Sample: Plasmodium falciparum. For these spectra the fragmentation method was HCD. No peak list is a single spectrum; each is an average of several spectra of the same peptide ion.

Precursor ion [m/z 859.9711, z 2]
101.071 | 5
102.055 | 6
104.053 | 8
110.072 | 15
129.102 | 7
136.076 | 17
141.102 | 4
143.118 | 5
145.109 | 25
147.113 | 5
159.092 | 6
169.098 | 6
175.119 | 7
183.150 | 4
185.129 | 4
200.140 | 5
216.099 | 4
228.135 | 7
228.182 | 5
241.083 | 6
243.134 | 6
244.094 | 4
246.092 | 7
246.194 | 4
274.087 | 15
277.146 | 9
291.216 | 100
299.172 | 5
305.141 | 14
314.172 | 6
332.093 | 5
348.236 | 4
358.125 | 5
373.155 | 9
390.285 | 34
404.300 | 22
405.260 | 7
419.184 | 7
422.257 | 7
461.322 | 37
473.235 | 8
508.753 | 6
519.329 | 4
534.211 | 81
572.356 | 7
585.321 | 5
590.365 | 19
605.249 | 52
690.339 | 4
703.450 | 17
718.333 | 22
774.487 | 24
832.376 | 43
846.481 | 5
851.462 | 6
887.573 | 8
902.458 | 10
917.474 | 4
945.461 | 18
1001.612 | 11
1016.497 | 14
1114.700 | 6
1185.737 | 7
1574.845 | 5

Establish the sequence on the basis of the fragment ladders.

For precursor m/z 859.9711 and charge 2+: neutral mass 1717.928 Da.

We read the y series from the C-terminus, starting from water plus a proton (19.018):
y1 291.216: +272.198 = K(+144.10)
y2 390.285: +99.069 = V
y3 461.322: +71.037 = A
y4 590.365: +129.043 = E
y5 703.450: +113.085 = L/I
y6 774.487: +71.037 = A
y7 887.573: +113.086 = L/I
y8 1001.612: +114.039 = N
y9 1114.700: +113.088 = L/I
y10 1185.737: +71.037 = A
Last y -> MH+ (whole peptide): 533.20 = an unresolved gap

b series read N-terminus first; origin at a proton (1.007):
b 305.141: +304.134 = a gap, perhaps C + G, after taking off the terminal +144.10
b 419.184: +114.043 = N
b 534.211: +115.027 = D
b 605.249: +71.038 = A
b 718.333: +113.084 = L/I
b 832.376: +114.043 = N
b 945.461: +113.085 = L/I
b 1016.497: +71.036 = A

The steps fix <304.134>NDALNLALEAVK(itraq4), where a mass stands for residues that they leave open. Mass does not tell L from I, so L stands for either.

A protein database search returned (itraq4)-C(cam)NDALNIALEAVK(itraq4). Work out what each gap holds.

304.134: (itraq4)-C(cam), 304.133 by calculation
The peptide's calculated mass is 1717.928 Da.

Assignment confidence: 99%
Fragment annotation:
102.055 → imm E
145.109 → intact tag
185.129 → int AL
200.140 → int LN-28
228.135 → int LN
243.134 → int LE
277.146 → a1
291.216 → y1
299.172 → int ALN
305.141 → b1
314.172 → int ALE
390.285 → y2
419.184 → b2
461.322 → y3
534.211 → b3
572.356 → y4-18
590.365 → y4
605.249 → b4
690.339 → a5
703.450 → y5
718.333 → b5
774.487 → y6
832.376 → b6
851.462 → prec-17^2
887.573 → y7
917.474 → a7
945.461 → b7
1001.612 → y8
1016.497 → b8
1114.700 → y9
1185.737 → y10